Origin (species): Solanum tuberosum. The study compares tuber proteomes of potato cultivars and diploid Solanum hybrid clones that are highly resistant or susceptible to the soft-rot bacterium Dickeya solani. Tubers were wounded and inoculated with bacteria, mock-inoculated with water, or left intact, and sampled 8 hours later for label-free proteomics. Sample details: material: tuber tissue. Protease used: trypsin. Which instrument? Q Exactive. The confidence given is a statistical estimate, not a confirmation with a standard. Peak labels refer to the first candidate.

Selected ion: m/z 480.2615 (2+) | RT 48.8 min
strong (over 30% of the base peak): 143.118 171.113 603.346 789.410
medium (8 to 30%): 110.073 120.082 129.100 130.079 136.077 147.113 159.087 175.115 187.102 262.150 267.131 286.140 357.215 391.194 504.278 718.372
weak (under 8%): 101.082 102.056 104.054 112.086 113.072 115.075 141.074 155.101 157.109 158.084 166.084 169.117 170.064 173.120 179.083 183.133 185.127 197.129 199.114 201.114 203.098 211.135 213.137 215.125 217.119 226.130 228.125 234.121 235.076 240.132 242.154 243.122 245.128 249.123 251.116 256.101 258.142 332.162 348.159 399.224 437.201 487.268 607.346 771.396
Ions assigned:
262.15 y2 +SR
391.19 y3 +E
504.28 y4 +L
603.35 y5 +V
718.37 y6 +D
789.41 y7 +A
171.11 b2 +AV
157.11 y1-H2O
771.40 y7-H2O
143.12 a2
286.14 internal VAD
399.22 internal ADVL
102.06 Imm-E
112.09 Imm-R-NH3
Best candidate: AVADVLESR
Conf.: secure, 99%
Not ruled out: none
Elemental formula: C40H70N12O15
Monoisotopic mass: 958.5084 Da
Error: +0.1 ppm
From protein: ACT domain-containing protein (KY290_009233, A0ABQ7WAS0)